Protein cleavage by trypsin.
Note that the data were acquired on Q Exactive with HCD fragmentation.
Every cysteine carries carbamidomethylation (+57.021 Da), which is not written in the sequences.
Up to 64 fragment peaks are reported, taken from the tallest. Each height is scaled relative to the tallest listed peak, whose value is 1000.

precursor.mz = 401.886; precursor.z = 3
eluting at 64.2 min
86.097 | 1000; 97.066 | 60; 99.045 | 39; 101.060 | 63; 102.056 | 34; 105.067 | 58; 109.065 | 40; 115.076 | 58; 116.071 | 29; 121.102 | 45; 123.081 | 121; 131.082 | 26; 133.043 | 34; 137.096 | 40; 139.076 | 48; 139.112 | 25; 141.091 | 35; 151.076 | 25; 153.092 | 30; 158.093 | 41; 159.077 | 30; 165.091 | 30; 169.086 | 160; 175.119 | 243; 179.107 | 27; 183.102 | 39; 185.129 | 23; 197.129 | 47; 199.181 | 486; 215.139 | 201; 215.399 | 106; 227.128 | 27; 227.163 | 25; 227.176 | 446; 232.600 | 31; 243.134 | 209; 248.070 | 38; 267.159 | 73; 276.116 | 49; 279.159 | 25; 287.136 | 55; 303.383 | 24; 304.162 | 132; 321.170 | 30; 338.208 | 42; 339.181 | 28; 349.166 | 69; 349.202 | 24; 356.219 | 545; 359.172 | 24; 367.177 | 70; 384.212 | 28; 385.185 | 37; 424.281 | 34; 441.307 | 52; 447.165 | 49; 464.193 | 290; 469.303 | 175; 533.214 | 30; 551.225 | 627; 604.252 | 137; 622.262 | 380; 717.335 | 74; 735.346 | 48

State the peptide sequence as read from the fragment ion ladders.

Converting the precursor at m/z 401.886 (3+) to neutral mass gives 1202.636 Da.

For the y series, read from the C-terminus and start from water plus a proton (19.018):
y1 175.119: +156.101 = R
y2 304.162: +129.043 = E
y3 464.193: +160.031 = C(+57.02)
y4 551.225: +87.032 = S
y5 622.262: +71.037 = A
y6 735.346: +113.084 = L/I
Remaining mass between the last y ion and MH+: 468.30 = a stretch of undetermined residues

With a proton (1.007) as the starting point, the b ladder from the N-terminus reads:
b2 227.176: +226.169 = a gap consistent with L/I + L/I
b3 356.219: +129.043 = E
b4 469.303: +113.084 = L/I

Sequence with mass gaps: [226.169 Da]ELLASCER. Each L may be isoleucine.

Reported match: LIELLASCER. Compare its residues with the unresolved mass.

LI accounts for the 226.169 gap (calc. 226.168).
Calculated mass 1202.633 Da; observed 1202.636 Da.

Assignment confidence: very strong
Annotation: 86.097 Imm-L/I | 102.056 Imm-E | 131.082 int AS-CO | 133.043 Imm-C(cam) | 158.093 y1-NH3 | 159.077 int AS | 175.119 y1 | 185.129 int LA | 199.181 a2 | 215.139 int IE-CO | 227.176 b2 | 232.600 y3++ | 243.134 int IE | 248.070 int SC | 276.116 y4++ | 287.136 y2-NH3 | 304.162 y2 | 338.208 b3-H2O | 356.219 b3 | 359.172 y6-H2O++ | 441.307 a4 | 447.165 y3-NH3 | 464.193 y3 | 469.303 b4 | 533.214 y4-H2O | 551.225 y4 | 604.252 y5-H2O | 622.262 y5 | 717.335 y6-H2O | 735.346 y6